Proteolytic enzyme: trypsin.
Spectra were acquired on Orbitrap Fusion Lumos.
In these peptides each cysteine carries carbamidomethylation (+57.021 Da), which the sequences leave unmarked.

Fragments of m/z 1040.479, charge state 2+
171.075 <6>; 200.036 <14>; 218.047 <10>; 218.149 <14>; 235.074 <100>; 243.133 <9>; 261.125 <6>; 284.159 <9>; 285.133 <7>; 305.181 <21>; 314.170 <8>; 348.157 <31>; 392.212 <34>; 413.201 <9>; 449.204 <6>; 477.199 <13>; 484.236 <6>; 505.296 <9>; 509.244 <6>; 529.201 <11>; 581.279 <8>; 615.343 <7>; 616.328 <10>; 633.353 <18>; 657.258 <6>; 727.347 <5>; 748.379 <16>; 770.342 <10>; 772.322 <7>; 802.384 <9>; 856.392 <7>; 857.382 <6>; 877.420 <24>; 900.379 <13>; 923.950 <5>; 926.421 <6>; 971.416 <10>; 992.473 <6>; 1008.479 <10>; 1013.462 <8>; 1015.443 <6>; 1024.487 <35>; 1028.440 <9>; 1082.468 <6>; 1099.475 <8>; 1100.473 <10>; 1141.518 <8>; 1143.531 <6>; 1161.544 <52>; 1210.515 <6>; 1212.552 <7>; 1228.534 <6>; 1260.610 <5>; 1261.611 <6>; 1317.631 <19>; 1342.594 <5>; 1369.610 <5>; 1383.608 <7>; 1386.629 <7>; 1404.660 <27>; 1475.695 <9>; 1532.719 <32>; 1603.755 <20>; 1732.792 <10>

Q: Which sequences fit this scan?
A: SM(ox)IEAGASGVHFEDQLSSAK
Reliability: near certain

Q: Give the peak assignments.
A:
* 171.075 = b2-CH4SO
* 218.149 = y2
* 235.074 = b2
* 243.133 = int(IE)
* 261.125 = int(M(ox)I)
* 284.159 = b3-CH4SO
* 285.133 = int(HF)
* 305.181 = y3
* 314.170 = int(IEA)
* 348.157 = b3
* 392.212 = y4
* 413.201 = b4-CH4SO
* 449.204 = a4
* 477.199 = b4
* 484.236 = b5-CH4SO
* 505.296 = y5
* 529.201 = int(HFED)
* 581.279 = y10++
* 615.343 = y6-H2O
* 616.328 = y6-NH3
* 633.353 = y6
* 748.379 = y7
* 802.384 = y16++
* 877.420 = y8
* 992.473 = b11-CH4SO
* 1008.479 = precursor-CH4SO++
* 1024.487 = y9
* 1143.531 = y10-H2O
* 1161.544 = y10
* 1260.610 = y11
* 1261.611 = y11 isotope
* 1317.631 = y12
* 1383.608 = b14-CH4SO
* 1404.660 = y13
* 1475.695 = y14
* 1532.719 = y15
* 1603.755 = y16
* 1732.792 = y17

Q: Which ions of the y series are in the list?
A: y2, y3, y4, y5, y6, y7, y8, y9, y10, y11, y12, y13, y14, y15, y16 and y17.

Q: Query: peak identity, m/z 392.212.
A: It is y4 at m/z 392.212: the last 4 residues (SSAK), charge 1+.

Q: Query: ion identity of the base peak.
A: The ion b2 gives the peak at m/z 235.074; it corresponds to the first 2 residues (SM), charge 1+.

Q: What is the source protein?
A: Isocitrate lyase (Fjoh_1739, A5FJ46), residues 168 to 187.